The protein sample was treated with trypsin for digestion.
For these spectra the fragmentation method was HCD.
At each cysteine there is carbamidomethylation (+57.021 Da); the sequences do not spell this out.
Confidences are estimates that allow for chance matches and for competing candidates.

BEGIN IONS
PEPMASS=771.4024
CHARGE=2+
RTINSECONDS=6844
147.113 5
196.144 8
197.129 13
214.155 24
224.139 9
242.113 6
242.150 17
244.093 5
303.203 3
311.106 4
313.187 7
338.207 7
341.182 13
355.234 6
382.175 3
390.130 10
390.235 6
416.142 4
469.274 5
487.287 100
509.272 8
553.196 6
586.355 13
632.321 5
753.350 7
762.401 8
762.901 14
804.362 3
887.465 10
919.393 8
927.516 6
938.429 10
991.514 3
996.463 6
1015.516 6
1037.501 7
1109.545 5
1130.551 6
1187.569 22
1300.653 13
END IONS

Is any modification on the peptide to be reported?
No modification to report.

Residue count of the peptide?
Its length is 14 residues.

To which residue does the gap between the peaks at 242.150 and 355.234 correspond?
The observed gap, 113.084, agrees with the residue mass of leucine or isoleucine (L/I), 113.084.

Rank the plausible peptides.
QLLGDQDWVPSGVK
Estimated probability: 0.99

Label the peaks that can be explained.
147.11: y1; 303.20: y3; 390.24: y4; 487.29: y5; 586.36: y6; 887.47: y8; 1015.52: y9; 1130.55: y10; 1187.57: y11; 1300.65: y12; 242.15: b2; 355.23: b3; 469.27: y5-H2O; 224.14: b2-H2O; 338.21: b3-NH3; 509.27: b5-H2O; 938.43: b8-H2O; 1037.50: b9-H2O; 214.16: a2; 762.40: precursor-H2O 2+; 197.13: int. VP; 242.11: int. PSG; 244.09: int. DQ; 341.18: int. VPSG; 416.14: int. GDQD; 762.90: precursor-H2O 2+ iso1

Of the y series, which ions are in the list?
y1, y3, y4, y5, y6, y8, y9, y10, y11 and y12.